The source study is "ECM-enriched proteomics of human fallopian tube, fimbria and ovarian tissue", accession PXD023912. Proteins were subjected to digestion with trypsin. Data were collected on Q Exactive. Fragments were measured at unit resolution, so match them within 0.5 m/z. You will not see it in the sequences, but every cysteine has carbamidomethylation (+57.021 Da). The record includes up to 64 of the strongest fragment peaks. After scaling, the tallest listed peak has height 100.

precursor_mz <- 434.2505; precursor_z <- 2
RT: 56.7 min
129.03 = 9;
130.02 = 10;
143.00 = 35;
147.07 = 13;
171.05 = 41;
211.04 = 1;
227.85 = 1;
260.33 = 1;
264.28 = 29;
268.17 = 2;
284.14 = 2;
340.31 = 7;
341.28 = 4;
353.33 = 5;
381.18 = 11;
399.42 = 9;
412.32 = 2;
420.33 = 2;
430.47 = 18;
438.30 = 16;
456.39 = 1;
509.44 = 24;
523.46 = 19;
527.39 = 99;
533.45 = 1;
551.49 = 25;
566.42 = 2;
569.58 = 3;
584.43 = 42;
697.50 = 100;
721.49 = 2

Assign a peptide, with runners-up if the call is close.
GLP(ox)GPIGP(ox)K
Confidence: good
Also possible: none found

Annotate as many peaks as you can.
y1 at 147.07 | b2 at 171.05 | y2 at 260.33 | y5^2 at 264.28 | b3 at 284.14 | b4 at 341.28 | b5-18 at 420.33 | y4 at 430.47 | b5 at 438.30 | y5-18 at 509.44 | y5 at 527.39 | b6-18 at 533.45 | b6 at 551.49 | y6-18 at 566.42 | y6 at 584.43 | y7 at 697.50 | b8 at 721.49

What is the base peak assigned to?
Assignment for m/z 697.50: y7, i.e. the last 7 residues (PGPIGPK), charge 1+.

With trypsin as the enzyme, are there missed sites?
None were missed.